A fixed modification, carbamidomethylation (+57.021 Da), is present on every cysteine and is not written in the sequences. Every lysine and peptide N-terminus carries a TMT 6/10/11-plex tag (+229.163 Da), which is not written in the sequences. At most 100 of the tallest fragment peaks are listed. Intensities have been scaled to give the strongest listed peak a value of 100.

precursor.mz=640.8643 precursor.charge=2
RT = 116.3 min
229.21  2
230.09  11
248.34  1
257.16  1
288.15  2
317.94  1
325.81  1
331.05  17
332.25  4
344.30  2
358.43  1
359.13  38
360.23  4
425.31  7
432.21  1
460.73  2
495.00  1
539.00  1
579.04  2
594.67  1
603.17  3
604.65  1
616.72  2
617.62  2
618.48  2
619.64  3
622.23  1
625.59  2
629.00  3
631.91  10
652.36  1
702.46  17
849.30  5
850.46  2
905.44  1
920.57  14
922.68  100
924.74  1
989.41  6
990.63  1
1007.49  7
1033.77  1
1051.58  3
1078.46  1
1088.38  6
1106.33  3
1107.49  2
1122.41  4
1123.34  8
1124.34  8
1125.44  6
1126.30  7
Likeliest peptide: EPFVFASVR
Confidence in the match: 99%
Elemental formula: C58[13C]4H94N13[15N]O15 | Calculated monoisotopic mass: 1279.7128 Da | Mass error: +1.0 ppm | Matched intensity: 68% | Neutral mass: 1279.714 Da | Order not shown by the fragments: P2-F3, V8-R9
Peak labels: 331.05 a1+, 359.13 b1+, 360.23 b1+ 13C, 603.17 b3+, 631.91 prec-H2O++, 702.46 b4+, 849.30 b5+, 850.46 b5+ 13C, 920.57 b6+, 922.68 y8+, 989.41 b7-H2O+, 1007.49 b7+, 1088.38 b8-H2O+

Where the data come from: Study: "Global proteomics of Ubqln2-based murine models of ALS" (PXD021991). Species in the dataset: Homo sapiens and Mus musculus. The sample: material: hippocampus; tmt channels: Ubqln2 knockout and wild type littermates mixed; method: TMT10-plex SPS-MS3, Orbitrap Fusion; fraction: 11. The proteins were cleaved with trypsin. Fragmented using CID. Expect fragment mass errors of up to 0.5 m/z.